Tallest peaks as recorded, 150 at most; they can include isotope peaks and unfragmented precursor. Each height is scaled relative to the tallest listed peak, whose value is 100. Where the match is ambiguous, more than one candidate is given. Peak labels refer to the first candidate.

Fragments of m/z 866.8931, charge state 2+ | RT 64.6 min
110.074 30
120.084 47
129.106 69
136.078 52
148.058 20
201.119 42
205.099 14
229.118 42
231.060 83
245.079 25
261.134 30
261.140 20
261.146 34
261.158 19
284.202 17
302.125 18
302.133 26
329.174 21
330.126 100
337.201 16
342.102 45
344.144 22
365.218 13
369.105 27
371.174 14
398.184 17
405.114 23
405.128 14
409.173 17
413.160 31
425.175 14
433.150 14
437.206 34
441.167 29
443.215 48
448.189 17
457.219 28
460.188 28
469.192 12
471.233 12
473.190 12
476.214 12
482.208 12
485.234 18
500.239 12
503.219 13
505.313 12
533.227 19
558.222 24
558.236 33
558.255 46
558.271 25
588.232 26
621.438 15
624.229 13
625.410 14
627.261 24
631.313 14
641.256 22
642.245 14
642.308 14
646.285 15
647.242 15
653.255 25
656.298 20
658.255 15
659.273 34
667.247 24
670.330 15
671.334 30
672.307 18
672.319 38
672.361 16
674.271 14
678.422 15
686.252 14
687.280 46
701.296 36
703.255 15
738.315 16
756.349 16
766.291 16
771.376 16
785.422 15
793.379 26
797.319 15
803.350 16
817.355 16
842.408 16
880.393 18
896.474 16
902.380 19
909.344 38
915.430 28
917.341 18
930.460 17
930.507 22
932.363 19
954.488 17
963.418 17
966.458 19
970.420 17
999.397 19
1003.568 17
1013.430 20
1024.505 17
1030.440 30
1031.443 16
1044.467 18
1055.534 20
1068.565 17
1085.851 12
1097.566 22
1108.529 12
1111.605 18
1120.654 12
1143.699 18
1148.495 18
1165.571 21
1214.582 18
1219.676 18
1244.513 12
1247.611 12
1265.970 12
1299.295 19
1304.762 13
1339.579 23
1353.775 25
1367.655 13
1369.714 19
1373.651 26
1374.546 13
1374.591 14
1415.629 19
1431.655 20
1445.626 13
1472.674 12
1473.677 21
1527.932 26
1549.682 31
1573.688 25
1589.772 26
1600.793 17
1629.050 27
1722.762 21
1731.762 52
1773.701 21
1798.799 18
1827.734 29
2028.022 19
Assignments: 148.058 [y(1) +E] | 261.146 [y(2) +I] | 231.060 [b(2) +DD] | 330.126 [b(3) +V] | 443.215 [b(4) +I] | 558.236 [b(5) +D] | 671.334 [b(6) +I] | 1030.440 [b(9) +EDD] | 302.133 [a(3)] | 1031.443 [b(9) M+1]
Best hit: DDVIDIEDDLDDVIE [almost certain]
Modified residues: none; Formula: C72H113N15O34; Monoisotopic mass: 1731.7574 Da; Matched intensity: 13%; Organism: Homo sapiens; Measured neutral mass: 1731.772 Da; Residues the ladder does not order: E7-D9, L10-V13

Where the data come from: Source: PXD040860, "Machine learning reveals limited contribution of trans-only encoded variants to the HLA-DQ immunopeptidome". The origin of the sample is Homo sapiens. Sample details: run type: fraction series; strain: IHW09063; material: HLA-homozygous B lymphoblastoid cells; medium: RPMI with 15% fetal bovine serum and sodium pyruvate; extract: HLA-DQ-bound peptides (SPVL3 antibody affinity eluate); fraction: RP-HPLC fraction 26. There was no protease digestion in this experiment. Source instrument: TripleTOF 5600.